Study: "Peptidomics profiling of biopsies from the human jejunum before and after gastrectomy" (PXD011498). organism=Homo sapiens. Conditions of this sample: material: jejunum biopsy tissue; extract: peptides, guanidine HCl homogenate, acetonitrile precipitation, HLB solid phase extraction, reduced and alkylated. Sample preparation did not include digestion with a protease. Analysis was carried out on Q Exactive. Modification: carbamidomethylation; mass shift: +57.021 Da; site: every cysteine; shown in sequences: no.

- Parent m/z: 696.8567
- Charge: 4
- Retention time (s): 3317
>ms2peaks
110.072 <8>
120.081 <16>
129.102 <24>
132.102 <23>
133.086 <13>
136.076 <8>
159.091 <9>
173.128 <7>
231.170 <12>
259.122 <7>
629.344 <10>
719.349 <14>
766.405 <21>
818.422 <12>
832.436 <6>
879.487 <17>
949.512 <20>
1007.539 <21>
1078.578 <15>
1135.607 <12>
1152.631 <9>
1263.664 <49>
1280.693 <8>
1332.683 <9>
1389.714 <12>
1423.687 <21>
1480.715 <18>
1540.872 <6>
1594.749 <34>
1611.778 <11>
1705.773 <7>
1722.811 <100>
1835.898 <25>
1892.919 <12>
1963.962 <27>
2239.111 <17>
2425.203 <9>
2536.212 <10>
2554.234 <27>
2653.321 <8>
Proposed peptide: MREIVHIQAGQCGNQIGAKFWEVI - weak or MREIVHLQAGQCGNQIGAKFWEVI - weak
These differ only by I and L, which have the same mass.
Neutral mass: 2783.398 Da
Assigned peaks, assuming the first: 132.10 y1 | 231.17 y2 | 949.51 y8 | 629.34 b5 | 766.41 b6 | 879.49 b7 | 1007.54 b8 | 1078.58 b9 | 1135.61 b10 | 1263.66 b11 | 1423.69 b12 | 1480.72 b13 | 1594.75 b14 | 1722.81 b15 | 1835.90 b16 | 1892.92 b17 | 1963.96 b18 | 2239.11 b20 | 2425.20 b21 | 2554.23 b22 | 2653.32 b23 | 1705.77 b15-NH3 | 2536.21 b22-H2O | 110.07 H immonium | 120.08 F immonium | 159.09 W immonium